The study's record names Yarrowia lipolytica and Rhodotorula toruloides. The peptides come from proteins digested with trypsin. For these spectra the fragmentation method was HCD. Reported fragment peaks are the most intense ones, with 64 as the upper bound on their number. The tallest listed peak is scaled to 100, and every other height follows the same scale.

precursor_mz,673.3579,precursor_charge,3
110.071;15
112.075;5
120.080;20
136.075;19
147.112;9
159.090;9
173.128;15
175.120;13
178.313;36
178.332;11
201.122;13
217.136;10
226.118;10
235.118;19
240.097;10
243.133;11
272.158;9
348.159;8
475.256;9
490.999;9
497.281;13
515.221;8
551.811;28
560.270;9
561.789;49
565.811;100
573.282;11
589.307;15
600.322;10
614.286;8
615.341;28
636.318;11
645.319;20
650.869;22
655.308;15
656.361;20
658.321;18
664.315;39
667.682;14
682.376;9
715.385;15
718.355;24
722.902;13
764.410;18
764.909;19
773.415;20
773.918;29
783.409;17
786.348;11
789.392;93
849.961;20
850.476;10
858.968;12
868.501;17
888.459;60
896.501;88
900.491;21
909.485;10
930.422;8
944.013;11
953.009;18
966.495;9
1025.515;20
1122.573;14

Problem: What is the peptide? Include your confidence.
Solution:
* WLRPETLPHVAEWVER [0.99]

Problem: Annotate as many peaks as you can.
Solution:
  175.120 y1
  589.307 y4
  718.355 y5
  789.392 y6
  888.459 y7
  1025.515 y8
  1122.573 y9
  561.789 y9++
  896.501 b7
  497.281 b8++
  565.811 b9++
  615.341 b10++
  650.869 b11++
  715.385 b12++
  868.501 a7
  667.682 precursor-NH3+++
  235.118 internal-PH
  110.071 immonium H
  159.090 immonium W

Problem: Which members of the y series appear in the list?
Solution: y1, y4, y5, y6, y7, y8 and y9.

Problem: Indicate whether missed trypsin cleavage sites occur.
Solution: Zero.